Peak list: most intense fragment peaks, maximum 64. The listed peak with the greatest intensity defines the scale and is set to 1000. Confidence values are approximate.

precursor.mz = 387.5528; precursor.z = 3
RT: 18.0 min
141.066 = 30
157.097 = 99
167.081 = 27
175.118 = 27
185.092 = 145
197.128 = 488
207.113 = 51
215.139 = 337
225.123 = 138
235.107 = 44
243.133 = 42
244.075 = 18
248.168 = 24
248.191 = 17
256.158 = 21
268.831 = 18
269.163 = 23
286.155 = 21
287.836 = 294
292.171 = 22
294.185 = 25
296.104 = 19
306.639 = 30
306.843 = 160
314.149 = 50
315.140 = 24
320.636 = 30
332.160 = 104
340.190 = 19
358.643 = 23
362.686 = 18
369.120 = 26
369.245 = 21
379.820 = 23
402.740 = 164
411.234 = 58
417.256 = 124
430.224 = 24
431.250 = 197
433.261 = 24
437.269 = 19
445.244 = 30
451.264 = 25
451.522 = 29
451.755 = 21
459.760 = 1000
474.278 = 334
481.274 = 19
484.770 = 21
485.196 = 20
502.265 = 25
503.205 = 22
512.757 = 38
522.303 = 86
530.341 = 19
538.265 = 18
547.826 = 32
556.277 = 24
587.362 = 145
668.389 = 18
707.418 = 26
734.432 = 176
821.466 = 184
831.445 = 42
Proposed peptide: ELPSFLGK(+114.04)R (0.99)
Modifications: a diglycine remnant of ubiquitin on K8
Monoisotopic mass: 1159.6350 Da
Matched intensity: 62%
Bond coverage: 7 of 8
Species: Homo sapiens
Observed mass: 1159.637 Da
Annotation:
- internal PS-CO, 157.097
- internal PS-H2O, 167.081
- y1, 175.118
- internal PS, 185.092
- internal SF-CO, 207.113
- a2, 215.139
- b2-H2O, 225.123
- internal SF, 235.107
- b2, 243.133
- y4++, 294.185
- y7+++, 306.843
- internal PSF-H2O, 314.149
- internal PSF, 332.160
- b3, 340.190
- y6++, 411.234
- y2, 417.256
- internal LPSF, 445.244
- y7++, 459.760
- y3, 474.278
- internal PSFLG, 502.265
- b5-H2O, 556.277
- y4, 587.362
- y5, 734.432
- y6, 821.466

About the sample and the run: Organism: Homo sapiens. The study develops proteome birthdating, which barcodes proteins by their time of synthesis with NeuCode isotopic lysine labels, to measure turnover and the age distribution of ubiquitinated proteins in human cells. These two runs are vehicle (DMSO) treated replicates. Conditions of this sample: treatment: vehicle (DMSO). The proteins had been digested by trypsin. Acquisition details: instrument Orbitrap Fusion Lumos, fragmentation HCD.